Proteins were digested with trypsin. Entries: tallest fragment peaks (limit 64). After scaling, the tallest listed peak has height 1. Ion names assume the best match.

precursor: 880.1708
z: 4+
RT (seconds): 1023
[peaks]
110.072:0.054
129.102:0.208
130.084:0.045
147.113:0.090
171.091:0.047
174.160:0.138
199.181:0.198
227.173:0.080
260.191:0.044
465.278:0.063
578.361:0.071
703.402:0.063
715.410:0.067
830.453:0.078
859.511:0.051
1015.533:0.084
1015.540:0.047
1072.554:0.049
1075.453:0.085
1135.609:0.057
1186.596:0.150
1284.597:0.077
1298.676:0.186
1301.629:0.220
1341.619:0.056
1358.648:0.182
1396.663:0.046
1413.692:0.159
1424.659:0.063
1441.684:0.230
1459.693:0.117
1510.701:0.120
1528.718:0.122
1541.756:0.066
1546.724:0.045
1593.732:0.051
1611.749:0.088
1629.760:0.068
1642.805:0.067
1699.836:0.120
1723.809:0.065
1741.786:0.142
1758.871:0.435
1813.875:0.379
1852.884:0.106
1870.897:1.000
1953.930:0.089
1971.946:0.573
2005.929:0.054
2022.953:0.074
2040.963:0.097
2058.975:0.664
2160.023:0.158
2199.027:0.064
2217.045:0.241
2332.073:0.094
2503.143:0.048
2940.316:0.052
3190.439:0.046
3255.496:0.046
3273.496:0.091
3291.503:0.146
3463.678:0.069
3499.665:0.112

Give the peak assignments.
147.113 -> y1+ +K | 703.402 -> y7+ | 859.511 -> y8+ +R | 1135.609 -> y10+ +FQ[+0.9840] | 1298.676 -> y11+ +Y | 1413.692 -> y12+ +D | 1541.756 -> y13+ +Q | 1642.805 -> y14+ +T | 1699.836 -> y15+ +G | 1813.875 -> y17+ +GG | 1870.897 -> y18+ +G | 1971.946 -> y19+ +T | 2058.975 -> y20+ +S | 2160.023 -> y21+ +T | 2217.045 -> y22+ +G | 2332.073 -> y23+ +D | 2503.143 -> y25+ +GN | 2940.316 -> y29+ | 3190.439 -> y31+ +HI | 3291.503 -> y32+ +T | 227.173 -> b2+ +LI | 465.278 -> b4+ +TH | 578.361 -> b5+ +I | 830.453 -> b7+ +HD | 1015.533 -> b9+ +GQ | 1072.554 -> b10+ +G | 1186.596 -> b11+ +N | 1301.629 -> b12+ +D | 1358.648 -> b13+ +G | 1459.693 -> b14+ +T | 1546.724 -> b15+ +S | 1629.760 -> b32++ | 129.102 -> y1-H2O+ | 130.084 -> y1-NH3+ | 1396.663 -> y12-NH3+ | 1852.884 -> y18-H2O+ | 1953.930 -> y19-H2O+ | 2040.963 -> y20-H2O+ | 2199.027 -> y22-H2O+ | 3273.496 -> y32-H2O+ | 1284.597 -> b12-NH3+ | 1341.619 -> b13-NH3+ | 1441.684 -> b14-H2O+ | 1528.718 -> b15-H2O+ | 199.181 -> a2+ | 110.072 -> imm H

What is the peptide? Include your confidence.
LITHIHDGQGNDGTSTGGGGTQDYFQ[+0.9840]RPTSGTLK [95%]

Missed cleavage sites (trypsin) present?
Zero missed sites.

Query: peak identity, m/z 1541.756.
m/z 1541.756 represents y13+, namely the last 13 residues (QDYFQRPTSGTLK), charge 1+.